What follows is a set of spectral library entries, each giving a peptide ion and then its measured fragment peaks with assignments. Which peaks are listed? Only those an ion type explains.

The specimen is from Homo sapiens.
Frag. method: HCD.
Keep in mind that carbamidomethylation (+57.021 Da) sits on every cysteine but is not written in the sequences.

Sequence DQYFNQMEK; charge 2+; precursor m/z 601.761
84.045 10 imm(E-H2O)
84.081 17 imm(K-NH3)
88.040 28 a1+
101.071 9 imm(Q)
102.055 4 imm(E)
104.053 3 imm(M)
120.081 14 imm(F)
129.102 28 y1-H2O+
130.086 10 y1-NH3+
136.076 23 imm(Y)
147.113 22 y1+
216.097 11 a2+
226.082 18 b2-H2O+
227.066 33 b2-NH3+
243.108 14 int(NQ)
244.092 100 b2+
258.144 12 y2-H2O+
262.118 3 int(FN)
276.155 15 y2+
374.149 5 int(NQM)
390.130 4 b3-NH3+
390.176 10 int(FNQ)
407.199 15 y3+
517.244 4 y4-H2O+
518.228 5 y4-NH3+
535.250 12 y4+
553.240 7 int(QYFN)
632.271 6 y5-NH3+
649.297 40 y5+
779.336 5 y6-NH3+
796.365 47 y6+
942.400 4 y7-NH3+
959.427 60 y7+
1070.451 4 y8-NH3+
Match confidence: secure, 99%

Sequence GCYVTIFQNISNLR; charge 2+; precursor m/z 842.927
175.119 12 y1+
201.123 3 int(VT)
218.059 33 b2+
288.204 3 y2+
346.174 3 int(YVT-H2O)
364.185 4 int(YVT)
381.122 39 b3+
402.247 5 y3+
489.277 22 y4+
563.226 4 b5-H2O+
602.364 5 y5+
676.310 4 b6-H2O+
694.329 4 b6+
716.405 23 y6+
974.505 5 y8-NH3+
991.530 100 y8+
1104.620 42 y9+
1205.663 92 y10+
1304.736 22 y11+
1467.804 12 y12+
Match confidence: secure, 99%

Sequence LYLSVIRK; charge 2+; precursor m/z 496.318
129.102 2 y1-H2O+
130.087 1 y1-NH3+
136.076 68 imm(Y)
147.113 2 y1+
159.113 1 int(SV-CO)
173.128 2 int(LS-CO)
187.107 1 int(SV)
201.123 3 int(LS)
249.160 100 a2+
258.187 1 y4++
270.192 1 int(IR)
277.154 41 b2+
282.181 5 int(LSV-H2O)
286.187 3 y2-NH3+
300.191 2 int(LSV)
301.703 2 y5++
303.213 4 y2+
346.176 2 int(YLS-H2O)
349.240 1 y6-H2O++
358.245 8 y6++
364.189 1 int(YLS)
390.240 2 b3+
399.271 2 y3-NH3+
416.298 10 y3+
430.772 1 y7-H2O++
439.776 6 y7++
456.292 5 int(SVIR)
459.259 1 b4-H2O+
498.338 1 y4-NH3+
515.366 15 y4+
584.387 3 y5-H2O+
585.374 4 y5-NH3+
602.398 70 y5+
697.471 6 y6-H2O+
698.459 7 y6-NH3+
715.482 91 y6+
861.521 1 y7-NH3+
878.545 13 y7+
Match confidence: secure, 99%